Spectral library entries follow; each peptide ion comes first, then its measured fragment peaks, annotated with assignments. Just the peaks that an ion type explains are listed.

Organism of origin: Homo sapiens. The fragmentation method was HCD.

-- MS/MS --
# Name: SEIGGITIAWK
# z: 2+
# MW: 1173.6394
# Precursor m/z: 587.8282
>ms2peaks
130.086 ; intensité 1 (y1-NH3)
147.113 ; intensité 6 (y1)
171.113 ; intensité 3 (internal IG)
189.088 ; intensité 30 (a2)
217.083 ; intensité 76 (b2)
302.172 ; intensité 2 (a3)
330.167 ; intensité 9 (b3)
333.192 ; intensité 8 (y2)
341.220 ; intensité 2 (internal IGGI)
387.188 ; intensité 5 (b4)
404.230 ; intensité 10 (y3)
426.200 ; intensité 1 (b5-H2O)
444.210 ; intensité 2 (b5)
479.791 ; intensité 23 (y9(2+))
517.317 ; intensité 4 (y4)
529.301 ; intensité 3 (a6)
539.284 ; intensité 1 (b6-H2O)
557.293 ; intensité 1 (b6)
578.826 ; intensité 5 (prec-H2O(2+))
618.364 ; intensité 18 (y5)
731.444 ; intensité 6 (y6)
788.468 ; intensité 23 (y7)
845.490 ; intensité 100 (y8)
958.574 ; intensité 53 (y9)
Assignment confidence: 99%

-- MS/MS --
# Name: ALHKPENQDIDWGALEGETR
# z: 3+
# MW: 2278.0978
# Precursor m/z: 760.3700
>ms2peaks
157.133 ; intensité 13 (a2)
159.091 ; intensité 23 (imm. W)
175.118 ; intensité 20 (y1)
185.128 ; intensité 4 (b2)
226.154 ; intensité 4 (internal KP)
227.102 ; intensité 4 (internal PE)
242.149 ; intensité 16 (internal GAL)
243.109 ; intensité 4 (internal NQ)
251.150 ; intensité 3 (internal LH)
266.159 ; intensité 9 (internal HK)
276.166 ; intensité 19 (y2)
322.185 ; intensité 19 (b3)
450.281 ; intensité 11 (b4)
459.744 ; intensité 3 (b8(2+))
462.230 ; intensité 26 (y4)
508.743 ; intensité 8 (b9-NH3(2+))
517.255 ; intensité 27 (b9(2+))
573.797 ; intensité 4 (b10(2+))
584.230 ; intensité 9 (internal PENQD)
591.270 ; intensité 30 (y5)
631.312 ; intensité 20 (b11(2+))
676.381 ; intensité 3 (b6)
704.356 ; intensité 30 (y6)
752.868 ; intensité 3 (b13(2+))
775.390 ; intensité 31 (y7)
832.414 ; intensité 100 (y8)
1018.493 ; intensité 38 (y9)
1033.503 ; intensité 11 (b9)
1129.565 ; intensité 3 (b10-NH3)
1133.519 ; intensité 44 (y10)
1246.593 ; intensité 9 (y11)
1261.616 ; intensité 18 (b11)
1361.631 ; intensité 6 (y12)
Assignment confidence: 99%

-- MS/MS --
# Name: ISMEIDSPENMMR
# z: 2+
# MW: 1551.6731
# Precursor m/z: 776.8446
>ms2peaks
173.126 ; intensité 7 (a2)
175.116 ; intensité 9 (y1)
183.110 ; intensité 3 (b2-H2O)
201.123 ; intensité 15 (b2)
215.139 ; intensité 5 (internal EI-CO)
219.080 ; intensité 15 (internal SM)
233.095 ; intensité 10 (internal ME-CO)
243.135 ; intensité 4 (internal EI)
261.090 ; intensité 33 (internal ME)
289.129 ; intensité 1 (y2-NH3)
298.137 ; intensité 1 (internal IDS-H2O)
306.159 ; intensité 7 (y2)
314.153 ; intensité 21 (b3-H2O)
316.147 ; intensité 2 (internal IDS)
332.164 ; intensité 5 (b3)
341.147 ; intensité 4 (internal PEN)
348.123 ; intensité 27 (internal SME)
374.173 ; intensité 6 (internal MEI)
389.168 ; intensité 2 (y6(2+))
432.685 ; intensité 2 (y7(2+))
433.211 ; intensité 11 (a4)
437.198 ; intensité 5 (y3)
443.196 ; intensité 8 (b4-H2O)
461.207 ; intensité 30 (b4)
489.199 ; intensité 4 (internal MEID)
534.216 ; intensité 3 (y4-NH3)
537.736 ; intensité 1 (y9-H2O(2+))
546.297 ; intensité 4 (a5)
551.243 ; intensité 12 (y4)
574.285 ; intensité 3 (b5)
663.264 ; intensité 2 (y5-NH3)
680.284 ; intensité 4 (y5)
760.310 ; intensité 3 (y6-NH3)
846.361 ; intensité 3 (y7-H2O)
847.347 ; intensité 3 (y7-NH3)
864.369 ; intensité 85 (y7)
961.388 ; intensité 7 (y8-H2O)
979.396 ; intensité 100 (y8)
1074.478 ; intensité 4 (y9-H2O)
1092.481 ; intensité 55 (y9)
1203.515 ; intensité 5 (y10-H2O)
1221.522 ; intensité 25 (y10)
1352.574 ; intensité 9 (y11)
1439.594 ; intensité 9 (y12)
Assignment confidence: 99%